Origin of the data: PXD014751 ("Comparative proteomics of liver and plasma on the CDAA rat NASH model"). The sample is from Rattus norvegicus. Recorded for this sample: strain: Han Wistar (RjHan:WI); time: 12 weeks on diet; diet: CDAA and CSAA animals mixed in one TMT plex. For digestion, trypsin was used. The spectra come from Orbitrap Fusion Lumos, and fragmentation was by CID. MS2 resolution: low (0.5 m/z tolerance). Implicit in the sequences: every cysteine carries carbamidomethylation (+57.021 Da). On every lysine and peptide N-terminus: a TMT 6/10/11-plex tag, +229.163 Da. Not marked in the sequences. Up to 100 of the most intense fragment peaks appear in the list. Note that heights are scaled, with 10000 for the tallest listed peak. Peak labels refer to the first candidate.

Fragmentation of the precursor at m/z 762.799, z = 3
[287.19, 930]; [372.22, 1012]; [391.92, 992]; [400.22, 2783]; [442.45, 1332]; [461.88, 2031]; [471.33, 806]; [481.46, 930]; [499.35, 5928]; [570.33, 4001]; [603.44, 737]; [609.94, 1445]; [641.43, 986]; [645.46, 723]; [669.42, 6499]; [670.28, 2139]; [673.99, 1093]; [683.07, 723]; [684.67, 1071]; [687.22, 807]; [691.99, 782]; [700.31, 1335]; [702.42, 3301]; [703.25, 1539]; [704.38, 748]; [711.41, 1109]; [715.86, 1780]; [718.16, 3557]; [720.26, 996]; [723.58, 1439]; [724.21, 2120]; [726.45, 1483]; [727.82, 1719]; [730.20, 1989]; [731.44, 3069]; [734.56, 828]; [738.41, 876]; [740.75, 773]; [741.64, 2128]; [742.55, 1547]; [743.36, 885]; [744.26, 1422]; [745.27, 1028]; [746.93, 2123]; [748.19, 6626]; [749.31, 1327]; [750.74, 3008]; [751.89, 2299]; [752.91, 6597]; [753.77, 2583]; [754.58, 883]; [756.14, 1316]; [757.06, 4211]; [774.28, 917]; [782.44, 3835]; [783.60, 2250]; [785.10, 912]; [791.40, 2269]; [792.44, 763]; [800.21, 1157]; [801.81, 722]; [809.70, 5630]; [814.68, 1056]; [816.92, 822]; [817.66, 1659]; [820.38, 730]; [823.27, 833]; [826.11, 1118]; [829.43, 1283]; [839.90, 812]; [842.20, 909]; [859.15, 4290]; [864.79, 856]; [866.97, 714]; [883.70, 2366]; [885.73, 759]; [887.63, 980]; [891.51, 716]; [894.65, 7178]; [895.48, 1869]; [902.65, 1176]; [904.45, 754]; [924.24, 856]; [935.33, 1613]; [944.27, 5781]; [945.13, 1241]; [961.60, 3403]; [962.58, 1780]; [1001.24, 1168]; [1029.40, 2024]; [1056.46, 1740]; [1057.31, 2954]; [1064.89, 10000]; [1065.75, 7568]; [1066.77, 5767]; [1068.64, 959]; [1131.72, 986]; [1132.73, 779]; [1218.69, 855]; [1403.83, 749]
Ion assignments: [(603.44, "y3 +AKR"), (791.40, "y5 +ST"), (904.45, "y6 +L"), (961.60, "y7 +G"), (481.46, "y7++"), (1131.72, "y9 +GL"), (1218.69, "y10 +S"), (609.94, "y10++"), (645.46, "y11++ +A"), (673.99, "y12++ +G"), (1403.83, "y13 +G"), (702.42, "y13++"), (752.91, "y14++ +T"), (809.70, "y15++ +I"), (859.15, "y16++ +V"), (894.65, "y17++ +A"), (944.27, "y18++ +V"), (287.19, "b1 +G"), (400.22, "b2 +L"), (499.35, "b3 +V"), (570.33, "b4 +A"), (669.42, "b5 +V"), (782.44, "b6 +I"), (1068.64, "b10"), (691.99, "b14++"), (748.19, "b15++ +L"), (885.73, "y17-H2O++"), (683.07, "b14-H2O++"), (372.22, "a2"), (471.33, "a3"), (641.43, "a5"), (757.06, "precursor-H2O+++"), (670.28, "b5 13C"), (783.60, "b6 13C"), (792.44, "y5 13C"), (962.58, "y7 13C"), (1132.73, "y9 13C")]
Best candidate: GLVAVITGGASGLGLSTAKR, 99%
Explained intensity: 47%
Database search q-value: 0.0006
Protein: 3-hydroxyacyl-CoA dehydrogenase type-2 (Hsd17b10, O70351)
Position in protein: 10-29
Taxon: Rattus norvegicus
Precursor neutral mass: 2285.375 Da
Order not shown by the fragments: G12-L13, S16-T17, A18-R20